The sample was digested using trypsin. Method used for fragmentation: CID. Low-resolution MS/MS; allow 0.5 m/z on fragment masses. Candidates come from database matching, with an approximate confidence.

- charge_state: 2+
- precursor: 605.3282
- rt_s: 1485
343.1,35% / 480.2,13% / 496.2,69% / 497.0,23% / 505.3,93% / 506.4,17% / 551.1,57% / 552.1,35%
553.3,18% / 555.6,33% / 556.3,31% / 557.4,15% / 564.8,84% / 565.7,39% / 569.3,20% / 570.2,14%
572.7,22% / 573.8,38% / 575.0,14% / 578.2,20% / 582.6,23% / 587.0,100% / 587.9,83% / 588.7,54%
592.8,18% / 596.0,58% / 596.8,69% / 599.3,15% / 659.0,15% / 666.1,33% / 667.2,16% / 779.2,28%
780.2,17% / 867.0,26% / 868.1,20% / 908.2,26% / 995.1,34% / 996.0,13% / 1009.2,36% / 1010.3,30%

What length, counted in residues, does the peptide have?
11 amino acid residues.

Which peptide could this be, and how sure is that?
VTTELDAHPVK (very strong)

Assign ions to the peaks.
y3 343.1 | y4 480.2 | y9 2+ 505.3 | y5 551.1 | y10 2+ 555.6 | p-H2O 2+ 596.0 | b6 659.0 | y6 666.1 | y6 isotope 667.2 | y7 779.2 | y7 isotope 780.2 | y8 908.2 | y9 1009.2

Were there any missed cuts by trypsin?
No, none.

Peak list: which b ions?
b6.